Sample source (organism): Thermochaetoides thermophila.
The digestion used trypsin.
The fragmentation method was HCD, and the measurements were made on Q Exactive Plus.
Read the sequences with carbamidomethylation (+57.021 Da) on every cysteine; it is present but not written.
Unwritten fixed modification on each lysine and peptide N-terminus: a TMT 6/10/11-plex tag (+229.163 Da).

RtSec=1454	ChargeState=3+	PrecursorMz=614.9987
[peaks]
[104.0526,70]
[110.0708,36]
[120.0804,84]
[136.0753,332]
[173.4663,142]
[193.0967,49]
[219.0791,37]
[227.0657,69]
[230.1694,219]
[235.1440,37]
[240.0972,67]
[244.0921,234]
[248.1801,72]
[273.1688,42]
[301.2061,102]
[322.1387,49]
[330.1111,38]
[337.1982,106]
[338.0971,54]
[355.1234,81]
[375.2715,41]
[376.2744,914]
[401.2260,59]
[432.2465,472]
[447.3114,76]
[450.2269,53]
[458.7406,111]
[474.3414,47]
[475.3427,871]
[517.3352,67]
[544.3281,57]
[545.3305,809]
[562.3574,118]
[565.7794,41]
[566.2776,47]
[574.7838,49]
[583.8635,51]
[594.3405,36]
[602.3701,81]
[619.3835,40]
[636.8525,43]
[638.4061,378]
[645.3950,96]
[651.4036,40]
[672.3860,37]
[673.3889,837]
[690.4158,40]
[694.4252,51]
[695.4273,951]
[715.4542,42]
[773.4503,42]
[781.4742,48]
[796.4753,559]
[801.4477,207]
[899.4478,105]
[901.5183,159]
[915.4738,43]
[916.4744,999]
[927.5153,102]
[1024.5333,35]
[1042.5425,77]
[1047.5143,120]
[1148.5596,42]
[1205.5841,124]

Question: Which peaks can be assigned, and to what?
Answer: y1 +K = 376.2744, y2 +V = 475.3427, y3 +Y = 638.4061, y4 +G = 695.4273, y5 +T = 796.4753, y6 +M = 927.5153, y7 +D = 1042.5425, b1 +A = 301.2061, b2 +M = 432.2465, b3 +L = 545.3305, b4 +Q = 673.3889, b5 +Q = 801.4477, b6 +D = 916.4744, b7 +M = 1047.5143, b8 +T = 1148.5596, b9 +G = 1205.5841, y7-H2O = 1024.5333, b6-NH3 = 899.4478, a3 = 517.3352, a4 = 645.3950, a5 = 773.4503, internal QD = 244.0921, internal TGY = 322.1387, Imm-M = 104.0526, Imm-Y = 136.0753, cleaved tag = 230.1694

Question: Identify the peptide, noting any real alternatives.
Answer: AMLQQDMTGYVK, probability 0.99

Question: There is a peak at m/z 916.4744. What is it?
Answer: m/z 916.4744 = b6; the first 6 residues (AMLQQD), charge 1+.

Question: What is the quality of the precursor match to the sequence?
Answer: Calculated m/z: 615.0001; error: -2.3 ppm.